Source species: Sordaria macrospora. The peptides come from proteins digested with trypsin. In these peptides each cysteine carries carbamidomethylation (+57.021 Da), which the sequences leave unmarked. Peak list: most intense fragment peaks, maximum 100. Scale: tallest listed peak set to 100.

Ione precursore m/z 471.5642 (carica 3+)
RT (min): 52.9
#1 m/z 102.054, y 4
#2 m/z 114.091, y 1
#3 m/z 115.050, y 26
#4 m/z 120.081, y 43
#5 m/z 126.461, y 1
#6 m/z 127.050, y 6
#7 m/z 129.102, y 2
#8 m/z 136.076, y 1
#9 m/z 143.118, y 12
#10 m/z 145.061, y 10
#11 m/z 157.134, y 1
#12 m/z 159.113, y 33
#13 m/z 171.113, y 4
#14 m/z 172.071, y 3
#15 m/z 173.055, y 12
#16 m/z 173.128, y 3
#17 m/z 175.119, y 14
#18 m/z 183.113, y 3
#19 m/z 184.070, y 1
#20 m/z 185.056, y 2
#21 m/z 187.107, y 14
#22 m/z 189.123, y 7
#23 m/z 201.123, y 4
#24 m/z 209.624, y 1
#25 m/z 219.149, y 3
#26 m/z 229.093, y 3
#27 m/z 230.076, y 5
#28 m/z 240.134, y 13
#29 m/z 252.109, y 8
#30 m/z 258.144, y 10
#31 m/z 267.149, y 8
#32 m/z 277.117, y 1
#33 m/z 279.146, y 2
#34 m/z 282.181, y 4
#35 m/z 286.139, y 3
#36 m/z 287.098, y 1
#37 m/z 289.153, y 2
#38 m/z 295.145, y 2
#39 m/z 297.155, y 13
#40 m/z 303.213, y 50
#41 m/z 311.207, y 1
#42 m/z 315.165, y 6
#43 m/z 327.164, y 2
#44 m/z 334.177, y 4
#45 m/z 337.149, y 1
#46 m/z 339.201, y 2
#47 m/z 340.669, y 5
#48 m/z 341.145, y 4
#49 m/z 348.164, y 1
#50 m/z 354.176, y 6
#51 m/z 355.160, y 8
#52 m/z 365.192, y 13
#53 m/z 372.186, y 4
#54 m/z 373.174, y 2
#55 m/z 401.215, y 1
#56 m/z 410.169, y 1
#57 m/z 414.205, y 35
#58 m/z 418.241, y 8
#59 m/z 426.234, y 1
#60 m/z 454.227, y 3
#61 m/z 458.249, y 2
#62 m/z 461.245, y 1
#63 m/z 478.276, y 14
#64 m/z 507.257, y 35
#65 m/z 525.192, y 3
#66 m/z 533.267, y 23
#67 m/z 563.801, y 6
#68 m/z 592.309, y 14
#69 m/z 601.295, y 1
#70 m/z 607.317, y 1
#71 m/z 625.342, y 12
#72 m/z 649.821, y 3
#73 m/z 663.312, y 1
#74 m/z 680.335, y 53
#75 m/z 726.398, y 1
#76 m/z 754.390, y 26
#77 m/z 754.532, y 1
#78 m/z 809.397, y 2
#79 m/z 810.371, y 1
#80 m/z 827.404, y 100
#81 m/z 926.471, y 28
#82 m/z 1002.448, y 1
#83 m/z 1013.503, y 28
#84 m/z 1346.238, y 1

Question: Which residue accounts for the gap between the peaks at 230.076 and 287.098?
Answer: The gap equals 57.022 and corresponds to glycine (G), which has a residue mass of 57.021.

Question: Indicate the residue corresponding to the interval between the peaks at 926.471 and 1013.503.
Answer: Measured gap 87.032 versus residue mass 87.032: a match to serine (S).

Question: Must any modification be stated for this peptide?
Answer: Yes. To be listed: deamidation on N3.

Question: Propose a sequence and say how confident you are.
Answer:
* GGN[Deamidated]GISVFFDDKR 99%

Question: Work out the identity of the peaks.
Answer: 115.050 -> b2+, 120.081 -> imm. F, 143.118 -> internal GI-CO, 145.061 -> internal GN[Deamidated]-CO, 159.113 -> internal SV-CO, 171.113 -> internal GI, 173.055 -> internal GN[Deamidated], 173.128 -> internal IS-CO, 175.119 -> y1+, 183.113 -> internal IS-H2O, 187.107 -> internal SV, 201.123 -> internal IS, 209.624 -> y3++, 230.076 -> b3+, 240.134 -> internal GIS-H2O, 258.144 -> internal GIS, 267.149 -> internal FF-CO, 286.139 -> internal N[Deamidated]GI, 287.098 -> b4+, 295.145 -> internal FF, 303.213 -> y2+, 334.177 -> internal SVF, 340.669 -> y5++, 373.174 -> internal N[Deamidated]GIS, 401.215 -> y3-NH3+, 410.169 -> internal FFD, 414.205 -> y6++, 418.241 -> y3+, 507.257 -> y8++, 533.267 -> y4+, 563.801 -> y9++, 592.309 -> y10++, 649.821 -> y11++, 663.312 -> y5-NH3+, 680.335 -> y5+, 809.397 -> y6-H2O+, 810.371 -> y6-NH3+, 827.404 -> y6+, 926.471 -> y7+, 1013.503 -> y8+

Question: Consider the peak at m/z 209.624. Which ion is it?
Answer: m/z 209.624: y3++, the last 3 residues (DKR), charge 2+.

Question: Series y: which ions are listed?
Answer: y1, y2, y3, y4, y5, y6, y7, y8, y9, y10 and y11.

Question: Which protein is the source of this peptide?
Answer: Nuclease S1 (SMACR_01596, A0A8S8ZWP7), residues 153 to 165.